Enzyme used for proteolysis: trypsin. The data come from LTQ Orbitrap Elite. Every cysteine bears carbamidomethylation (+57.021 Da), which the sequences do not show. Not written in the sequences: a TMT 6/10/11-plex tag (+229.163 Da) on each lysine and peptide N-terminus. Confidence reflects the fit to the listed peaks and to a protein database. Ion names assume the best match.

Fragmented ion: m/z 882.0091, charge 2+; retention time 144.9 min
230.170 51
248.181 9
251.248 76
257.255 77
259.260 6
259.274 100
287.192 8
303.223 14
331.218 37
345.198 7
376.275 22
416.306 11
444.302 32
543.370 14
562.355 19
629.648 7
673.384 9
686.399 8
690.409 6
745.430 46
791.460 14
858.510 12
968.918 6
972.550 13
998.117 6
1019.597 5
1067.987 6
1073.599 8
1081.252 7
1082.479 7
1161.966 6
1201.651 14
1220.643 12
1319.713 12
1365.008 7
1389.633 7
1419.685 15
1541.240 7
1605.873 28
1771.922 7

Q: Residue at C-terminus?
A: Residue: lysine (K).

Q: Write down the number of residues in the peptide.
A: A total of 11 residues.

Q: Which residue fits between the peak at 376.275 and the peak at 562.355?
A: The spacing of 186.080 matches tryptophan (W), whose residue mass is 186.079.

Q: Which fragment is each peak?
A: {"376.28": "y1 +K", "562.36": "y2 +W", "690.41": "y3 +Q", "791.46": "y4 +T", "1220.64": "y8", "1319.71": "y9 +V", "331.22": "b1 +T", "444.30": "b2 +I", "543.37": "b3 +V", "745.43": "b5 +SD", "858.51": "b6 +L", "972.55": "b7 +N", "1073.60": "b8 +T", "1201.65": "b9 +Q", "673.38": "y3-17", "303.22": "a1", "416.31": "a2", "230.17": "tag ion"}

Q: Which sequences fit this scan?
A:
1) TIVSDLNTQWK	very strong